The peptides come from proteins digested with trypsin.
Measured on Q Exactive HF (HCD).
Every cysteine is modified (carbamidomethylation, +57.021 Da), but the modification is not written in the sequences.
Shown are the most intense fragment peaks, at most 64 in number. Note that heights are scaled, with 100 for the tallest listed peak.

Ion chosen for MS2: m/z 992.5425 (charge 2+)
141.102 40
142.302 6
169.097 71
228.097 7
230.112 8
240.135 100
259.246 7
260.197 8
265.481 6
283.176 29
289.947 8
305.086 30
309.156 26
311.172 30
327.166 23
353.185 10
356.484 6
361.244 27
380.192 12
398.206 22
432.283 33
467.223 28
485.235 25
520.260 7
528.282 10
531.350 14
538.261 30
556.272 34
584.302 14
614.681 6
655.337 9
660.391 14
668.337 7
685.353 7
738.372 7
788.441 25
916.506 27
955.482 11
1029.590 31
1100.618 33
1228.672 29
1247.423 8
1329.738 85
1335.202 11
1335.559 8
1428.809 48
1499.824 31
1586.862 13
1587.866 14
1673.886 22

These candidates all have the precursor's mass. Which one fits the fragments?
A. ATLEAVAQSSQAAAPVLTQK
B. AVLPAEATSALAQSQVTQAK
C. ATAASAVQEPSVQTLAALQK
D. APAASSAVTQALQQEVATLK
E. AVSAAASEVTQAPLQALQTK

Candidate D, APAASSAVTQALQQEVATLK. Series b and y, matched ions: 0 for A, 0 for B, 0 for C, 23 for D and 0 for E.

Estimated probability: 99%
Peak identities: 260.20 (y2) | 361.24 (y3) | 432.28 (y4) | 531.35 (y5) | 660.39 (y6) | 788.44 (y7) | 916.51 (y8) | 1029.59 (y9) | 1100.62 (y10) | 1228.67 (y11) | 1329.74 (y12) | 1428.81 (y13) | 1499.82 (y14) | 1586.86 (y15) | 1673.89 (y16) | 169.10 (b2) | 240.14 (b3) | 311.17 (b4) | 398.21 (b5) | 485.24 (b6) | 556.27 (b7) | 655.34 (b8) | 955.48 (b11) | 380.19 (b5-H2O) | 467.22 (b6-H2O) | 538.26 (b7-H2O) | 738.37 (b9-H2O) | 141.10 (a2) | 283.18 (a4) | 230.11 (int(TQ)) | 327.17 (int(PAAS)) | 1587.87 (y15 isotope)